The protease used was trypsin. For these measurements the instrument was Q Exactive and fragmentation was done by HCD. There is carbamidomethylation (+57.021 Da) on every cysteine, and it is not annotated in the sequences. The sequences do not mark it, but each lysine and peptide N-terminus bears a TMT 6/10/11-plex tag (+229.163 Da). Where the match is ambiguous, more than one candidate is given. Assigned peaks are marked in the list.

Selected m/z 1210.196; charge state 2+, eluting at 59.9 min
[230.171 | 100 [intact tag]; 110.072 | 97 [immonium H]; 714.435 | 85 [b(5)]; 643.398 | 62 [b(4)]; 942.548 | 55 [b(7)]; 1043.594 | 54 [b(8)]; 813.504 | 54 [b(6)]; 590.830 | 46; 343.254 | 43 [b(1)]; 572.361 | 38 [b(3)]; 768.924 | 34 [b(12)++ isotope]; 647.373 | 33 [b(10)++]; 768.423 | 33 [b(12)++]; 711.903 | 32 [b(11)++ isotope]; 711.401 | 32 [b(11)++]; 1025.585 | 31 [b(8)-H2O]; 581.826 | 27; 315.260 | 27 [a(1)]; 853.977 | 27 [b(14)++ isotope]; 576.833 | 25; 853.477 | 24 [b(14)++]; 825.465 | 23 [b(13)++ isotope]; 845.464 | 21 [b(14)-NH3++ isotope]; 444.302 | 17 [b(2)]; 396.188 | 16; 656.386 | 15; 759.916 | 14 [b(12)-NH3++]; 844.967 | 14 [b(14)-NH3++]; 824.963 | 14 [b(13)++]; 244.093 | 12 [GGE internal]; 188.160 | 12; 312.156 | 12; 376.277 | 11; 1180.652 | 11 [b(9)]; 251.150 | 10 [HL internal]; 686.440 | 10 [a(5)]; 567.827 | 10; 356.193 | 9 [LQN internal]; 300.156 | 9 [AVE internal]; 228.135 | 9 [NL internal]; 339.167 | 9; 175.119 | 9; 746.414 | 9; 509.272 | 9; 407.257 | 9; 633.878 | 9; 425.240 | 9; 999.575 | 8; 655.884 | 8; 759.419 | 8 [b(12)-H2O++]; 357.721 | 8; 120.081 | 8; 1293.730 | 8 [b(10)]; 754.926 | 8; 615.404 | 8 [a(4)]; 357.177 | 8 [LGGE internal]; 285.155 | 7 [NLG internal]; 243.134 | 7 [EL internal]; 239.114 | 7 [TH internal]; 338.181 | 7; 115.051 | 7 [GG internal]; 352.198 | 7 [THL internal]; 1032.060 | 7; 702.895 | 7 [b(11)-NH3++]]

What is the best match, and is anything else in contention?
{"LTQAAVETHLQNLGLGGELLL": "99%"}